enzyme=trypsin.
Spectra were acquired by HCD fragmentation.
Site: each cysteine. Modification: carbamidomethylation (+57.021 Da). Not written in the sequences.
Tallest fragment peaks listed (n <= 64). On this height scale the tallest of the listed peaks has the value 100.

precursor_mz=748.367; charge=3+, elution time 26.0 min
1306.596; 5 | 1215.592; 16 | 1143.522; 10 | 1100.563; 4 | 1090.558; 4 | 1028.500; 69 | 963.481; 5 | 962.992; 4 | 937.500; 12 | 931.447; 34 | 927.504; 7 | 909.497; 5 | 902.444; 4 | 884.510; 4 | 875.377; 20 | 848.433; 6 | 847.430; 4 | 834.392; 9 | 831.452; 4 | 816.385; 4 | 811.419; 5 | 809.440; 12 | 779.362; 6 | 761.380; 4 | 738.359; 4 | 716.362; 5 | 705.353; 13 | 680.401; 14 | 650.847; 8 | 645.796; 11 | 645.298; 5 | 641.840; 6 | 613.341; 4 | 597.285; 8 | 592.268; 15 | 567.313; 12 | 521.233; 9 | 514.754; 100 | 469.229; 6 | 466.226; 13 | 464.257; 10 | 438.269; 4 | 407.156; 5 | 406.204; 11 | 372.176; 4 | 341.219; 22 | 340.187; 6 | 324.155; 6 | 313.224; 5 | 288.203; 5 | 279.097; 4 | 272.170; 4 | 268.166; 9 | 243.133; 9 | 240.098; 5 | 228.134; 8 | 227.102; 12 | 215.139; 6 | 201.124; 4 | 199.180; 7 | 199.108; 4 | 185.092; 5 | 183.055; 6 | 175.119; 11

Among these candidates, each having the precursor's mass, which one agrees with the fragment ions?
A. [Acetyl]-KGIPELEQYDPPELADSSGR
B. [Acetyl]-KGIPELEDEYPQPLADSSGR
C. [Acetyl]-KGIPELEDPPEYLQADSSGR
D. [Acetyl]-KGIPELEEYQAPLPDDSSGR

A

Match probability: 99%
Explained peaks:
175.119 → y1
406.204 → y4
521.233 → y5
592.268 → y6
705.353 → y7
834.392 → y8
931.447 → y9
466.226 → y9^2+
1028.500 → y10
514.754 → y10^2+
1143.522 → y11
1306.596 → y12
228.134 → b2
341.219 → b3
438.269 → b4
567.313 → b5
680.401 → b6
809.440 → b7
937.500 → b8
1100.563 → b9
1215.592 → b10
816.385 → y8-18
313.224 → a3
199.108 → int(PE-28)
215.139 → int(EL-28)
227.102 → int(PE)
243.133 → int(EL)
268.166 → int(GIP)
279.097 → int(YD)
324.155 → int(PPE)
340.187 → int(IPE)
372.176 → int(ELE)
407.156 → int(QYD)
469.229 → int(PELE)
597.285 → int(PELEQ)